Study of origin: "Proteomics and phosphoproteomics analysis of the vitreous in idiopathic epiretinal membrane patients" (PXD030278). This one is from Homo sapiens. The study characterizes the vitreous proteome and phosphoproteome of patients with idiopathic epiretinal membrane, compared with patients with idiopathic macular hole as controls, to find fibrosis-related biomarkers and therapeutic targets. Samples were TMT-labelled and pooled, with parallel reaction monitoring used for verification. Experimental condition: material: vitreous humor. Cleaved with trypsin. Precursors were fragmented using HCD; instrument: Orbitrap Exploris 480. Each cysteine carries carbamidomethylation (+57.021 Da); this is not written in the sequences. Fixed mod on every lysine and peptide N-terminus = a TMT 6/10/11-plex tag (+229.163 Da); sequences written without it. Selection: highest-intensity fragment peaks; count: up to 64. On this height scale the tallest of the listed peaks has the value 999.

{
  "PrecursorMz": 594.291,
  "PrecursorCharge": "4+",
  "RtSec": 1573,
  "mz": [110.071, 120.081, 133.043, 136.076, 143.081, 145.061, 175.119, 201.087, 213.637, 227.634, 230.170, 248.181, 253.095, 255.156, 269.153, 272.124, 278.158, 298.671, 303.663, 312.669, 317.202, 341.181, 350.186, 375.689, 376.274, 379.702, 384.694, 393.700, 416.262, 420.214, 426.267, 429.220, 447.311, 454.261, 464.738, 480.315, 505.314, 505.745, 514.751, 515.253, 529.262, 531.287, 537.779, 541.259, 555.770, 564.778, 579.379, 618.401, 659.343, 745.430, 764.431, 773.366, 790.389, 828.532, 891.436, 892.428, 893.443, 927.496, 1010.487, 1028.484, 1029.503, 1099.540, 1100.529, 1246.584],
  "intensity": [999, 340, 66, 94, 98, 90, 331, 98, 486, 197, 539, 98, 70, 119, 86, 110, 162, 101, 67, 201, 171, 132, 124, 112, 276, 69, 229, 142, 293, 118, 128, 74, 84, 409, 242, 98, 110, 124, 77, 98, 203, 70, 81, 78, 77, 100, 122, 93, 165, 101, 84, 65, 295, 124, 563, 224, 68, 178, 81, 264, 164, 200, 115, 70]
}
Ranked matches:
1. SHTSGSAAEAFAHTMQDLQR | confident
Monoisotopic mass: 2373.1334 Da
Intensity explained: 72%
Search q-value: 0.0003
Protein's organism: Homo sapiens
Measured neutral mass: 2373.135 Da
Termini: one end was not made by the enzyme
Order not fixed by the main ion series: S4-G5, L18-Q19
Fragment assignments: immonium H = 110.071, y7 = 891.436, tag ion = 230.170, b2 = 454.261, immonium F = 120.081, y1 = 175.119, y6 = 790.389, y3 = 416.262, y8 = 1028.484, b8++ = 464.738, b6-H2O++ = 384.694, b9++ = 529.262, b4-H2O++ = 312.669, y9 = 1099.540, b2++ = 227.634, b1 = 317.202, y5 = 659.343, b3++ = 278.158, b6++ = 393.700, b5-H2O++ = 341.181, a2 = 426.267, b5++ = 350.186, y8-H2O++ = 505.745, b7-H2O++ = 420.214, b19++ = 1100.529, internal AAE = 272.124, b10++ = 564.778, y8++ isotope = 515.253, internal AE = 201.087, internal AA = 143.081, internal SG = 145.061, b3-H2O++ = 269.153, y8-H2O = 1010.487, y9-H2O++ = 541.259, y8++ = 514.751, b10-H2O++ = 555.770, b7++ = 429.220, y4 = 531.287, y10 = 1246.584, y6-NH3 = 773.366